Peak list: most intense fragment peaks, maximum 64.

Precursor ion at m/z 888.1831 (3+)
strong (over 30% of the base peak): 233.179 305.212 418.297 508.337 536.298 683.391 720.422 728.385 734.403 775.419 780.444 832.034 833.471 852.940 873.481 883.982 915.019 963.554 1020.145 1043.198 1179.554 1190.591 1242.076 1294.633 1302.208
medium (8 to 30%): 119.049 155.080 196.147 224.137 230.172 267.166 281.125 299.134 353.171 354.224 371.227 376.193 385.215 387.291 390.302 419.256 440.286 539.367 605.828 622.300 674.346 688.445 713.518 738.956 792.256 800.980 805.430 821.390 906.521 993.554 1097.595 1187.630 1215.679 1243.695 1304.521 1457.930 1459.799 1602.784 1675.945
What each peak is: 833.471 b6; 963.554 b13-NH3^2; 720.422 y4; 508.337 y2; 734.403 b5; 536.298 b3; 906.521 b12-H2O^2; 1187.630 y8; 993.554 y6; 1097.595 b16-H2O^2
Shortlist:
1) (+304.21)-SGSPTVPIK(+304.21)PPC(+57.02)IPN(+0.98)GK(+304.21), probability 70%

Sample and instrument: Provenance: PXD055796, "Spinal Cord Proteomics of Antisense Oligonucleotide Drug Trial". Sample source (organism): Homo sapiens. The sample: run type: fraction series; material: spinal cord tissue; extract: high-pH reversed-phase peptide fraction; fraction: 23. Digested with trypsin. Acquired on Orbitrap Astral with HCD.